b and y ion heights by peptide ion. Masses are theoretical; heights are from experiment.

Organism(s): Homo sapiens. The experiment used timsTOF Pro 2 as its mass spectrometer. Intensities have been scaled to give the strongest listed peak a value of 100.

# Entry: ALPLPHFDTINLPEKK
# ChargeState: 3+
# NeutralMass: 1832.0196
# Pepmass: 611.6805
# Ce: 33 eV
719.888=100 y12++
501.303=87 y4
671.362=77 y11++
275.208=52 y2
824.956=52 y14++
942.562=51 y8
776.445=49 b7
776.430=45 y13++
602.832=41 y10++
728.430=36 y6
614.387=33 y5
1219.647=25 b11
1204.657=22 y10
841.514=18 y7
1057.589=6 y9

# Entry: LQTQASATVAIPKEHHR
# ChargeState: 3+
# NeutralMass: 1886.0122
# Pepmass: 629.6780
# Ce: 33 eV
803.427=100 y6
823.442=93 y15++
402.217=75 y6++
449.237=67 y3
629.854=64 y11++
708.889=61 y13++
801.410=60 b8
987.548=47 y8
343.198=46 b3
971.516=46 b10
772.918=43 y14++
673.370=43 y12++
242.150=41 b2
1187.664=39 y10
706.374=38 y5
916.511=33 y7
578.279=24 y4
1086.617=12 y9
629.325=6 b6

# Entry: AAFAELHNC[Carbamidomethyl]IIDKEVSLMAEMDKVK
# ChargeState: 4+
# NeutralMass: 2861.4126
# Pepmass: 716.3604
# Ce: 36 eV
620.344=100 y5
576.294=80 y10++
489.303=62 y4
951.464=52 y8
811.910=50 y14++
749.386=41 y6
1379.691=41 y12
820.423=26 y7
1151.580=18 y10
1014.446=8 b9

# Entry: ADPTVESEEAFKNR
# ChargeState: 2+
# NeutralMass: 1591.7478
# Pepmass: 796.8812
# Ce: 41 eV
980.480=100 y8
385.172=96 b4
484.240=91 b5
764.405=87 y6
1309.638=69 y11
635.362=67 y5
893.448=53 y7
1109.522=51 y9
829.357=47 b8
1406.691=45 y12
613.283=44 b6
564.325=38 y4
958.400=37 b9
1208.591=36 y10
1418.643=36 b13

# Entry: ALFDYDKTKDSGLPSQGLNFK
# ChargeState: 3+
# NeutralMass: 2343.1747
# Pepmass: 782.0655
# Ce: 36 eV
776.388=100 b14++
890.473=90 y8
445.740=81 y8++
1080.534=79 y19++
1007.000=74 y18++
447.224=72 b4
1026.008=72 b19++
727.862=70 b13++
746.394=58 y14++
521.308=56 y4
949.486=56 y17++
954.457=47 b8
578.330=47 y5
725.314=46 b6
1060.579=44 y10
793.420=42 y7
1197.579=33 b10
408.224=25 y3
1262.638=17 y12
1454.716=16 b13
706.388=10 y6

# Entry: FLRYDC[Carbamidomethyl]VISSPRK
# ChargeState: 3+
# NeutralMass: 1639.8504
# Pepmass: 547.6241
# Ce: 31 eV
487.299=100 y4
687.415=66 y6
690.856=54 y11++
428.195=47 b6++
855.382=41 b6
946.514=40 y8
348.179=36 b5++
477.729=34 b7++
954.450=34 b7
1067.534=32 b8
786.483=32 y7
574.331=31 y5
747.398=27 y12++
400.267=22 y3
695.351=18 b5

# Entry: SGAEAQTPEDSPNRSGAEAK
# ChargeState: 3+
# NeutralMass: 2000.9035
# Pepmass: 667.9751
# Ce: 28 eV
829.392=100 y16++
793.874=79 y15++
893.914=67 y17++
729.845=65 y14++
679.321=51 y13++
1016.512=44 y10
345.140=43 b4
645.284=39 b7
544.236=34 b6
986.406=30 b10

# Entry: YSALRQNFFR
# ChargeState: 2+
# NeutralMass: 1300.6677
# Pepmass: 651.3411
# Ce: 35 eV
980.495=100 b8
833.426=86 b7
1051.580=86 y8
591.325=73 b5
711.357=69 y5
719.383=56 b6

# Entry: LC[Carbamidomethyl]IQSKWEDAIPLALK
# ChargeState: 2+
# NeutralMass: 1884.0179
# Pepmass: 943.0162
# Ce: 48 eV
730.392=100 b6
541.371=70 y5
969.562=47 y9
331.234=45 y3
274.122=38 b2
1344.662=36 b11
1045.514=34 b8
1231.578=29 b10
840.519=23 y8
725.492=18 y7
1155.641=15 y10
515.265=11 b4

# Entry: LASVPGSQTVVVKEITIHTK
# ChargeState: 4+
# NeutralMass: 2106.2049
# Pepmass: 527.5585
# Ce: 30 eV
300.179=100 y5++
820.473=57 y15++
684.417=56 y12++
868.999=51 y16++
969.573=51 y8
272.160=50 b3
599.351=47 y5
485.290=45 y8++
371.229=44 b4
584.358=38 y10++
1167.710=38 y10
1068.641=37 y9
525.303=34 b6
385.219=33 y3
805.462=31 b16++
841.478=27 y7
712.435=22 y6
1639.938=6 y15

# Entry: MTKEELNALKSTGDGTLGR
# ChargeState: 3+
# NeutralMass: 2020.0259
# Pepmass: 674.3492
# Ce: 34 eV
675.342=100 y7
991.517=66 y10
701.886=53 y14++
496.262=50 y10++
623.329=50 b11++
863.422=45 y9
776.390=44 y8
894.976=42 y17++
830.929=38 y16++
1158.619=36 b10
645.344=34 y13++
579.813=34 b10++
503.294=33 y5
619.276=33 b5
766.407=32 y15++
423.705=31 b7++
673.853=31 b12++
945.500=30 y18++
732.360=25 b6
1289.681=24 y13
788.388=23 b15++
846.403=22 b7
618.321=21 y6
1030.524=20 b9
1175.638=20 y12
1402.765=19 y14
759.877=19 b14++
917.440=19 b8
490.233=11 b4
1104.601=10 y11

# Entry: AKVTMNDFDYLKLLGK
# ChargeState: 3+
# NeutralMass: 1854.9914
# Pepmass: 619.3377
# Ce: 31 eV
417.776=100 y7++
728.879=91 y12++
299.208=88 b3
548.824=79 y9++
645.339=79 b6
649.808=79 b11++
779.403=79 y13++
511.734=71 b9++
558.397=71 y5
1185.525=69 b10
770.397=66 b13++
828.937=64 y14++
1298.609=62 b11
1022.461=61 b9
663.359=60 y11++
1211.667=57 y10
1426.703=57 b12
531.296=54 b5
671.481=53 y6
430.302=51 y4
834.545=41 y7
1325.710=38 y11
760.366=37 b7
949.572=9 y8